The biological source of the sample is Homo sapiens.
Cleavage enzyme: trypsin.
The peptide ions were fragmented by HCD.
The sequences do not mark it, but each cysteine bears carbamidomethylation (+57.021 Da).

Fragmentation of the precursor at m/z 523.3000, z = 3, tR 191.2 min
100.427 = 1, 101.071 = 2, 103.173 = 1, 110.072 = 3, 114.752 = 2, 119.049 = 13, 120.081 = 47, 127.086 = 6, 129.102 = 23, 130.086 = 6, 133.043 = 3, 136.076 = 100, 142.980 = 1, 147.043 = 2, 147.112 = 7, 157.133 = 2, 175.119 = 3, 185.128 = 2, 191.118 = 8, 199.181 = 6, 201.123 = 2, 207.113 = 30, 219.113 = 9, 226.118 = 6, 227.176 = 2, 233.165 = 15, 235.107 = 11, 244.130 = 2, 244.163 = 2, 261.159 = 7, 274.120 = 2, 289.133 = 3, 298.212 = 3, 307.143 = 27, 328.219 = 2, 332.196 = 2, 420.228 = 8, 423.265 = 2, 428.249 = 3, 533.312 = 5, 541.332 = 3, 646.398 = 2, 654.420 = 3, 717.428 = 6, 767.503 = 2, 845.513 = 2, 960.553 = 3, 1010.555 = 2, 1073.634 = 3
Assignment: YAFLLDKALLICK
Estimated probability: 0.99
Modified residues: only the fixed ones; Calculated monoisotopic mass: 1566.8844 Da; Source protein: Proto-oncogene vav (VAV1, P15498); Organism: Homo sapiens; Observed mass: 1566.878 Da; Stretches of unproven order: Y1-A2, F3-L4
Ions assigned: 120.081 immonium F; 129.102 y1-H2O+; 130.086 y1-NH3+; 133.043 immonium C(cam); 136.076 immonium Y; 147.112 y1+; 157.133 int. AL-CO; 185.128 int. AL; 191.118 int. AF-CO; 199.181 int. LL-CO; 207.113 a2+; 219.113 int. AF; 227.176 int. LL; 233.165 int. FL-CO; 235.107 b2+; 244.130 int. DK; 261.159 int. FL; 274.120 int. IC; 289.133 y2-H2O+; 298.212 int. ALL; 307.143 y2+; 332.196 int. AFL; 420.228 y3+; 423.265 y7++; 428.249 int. LDKA; 533.312 y4+; 646.398 y5+; 717.428 y6+; 845.513 y7+; 960.553 y8+; 1073.634 y9+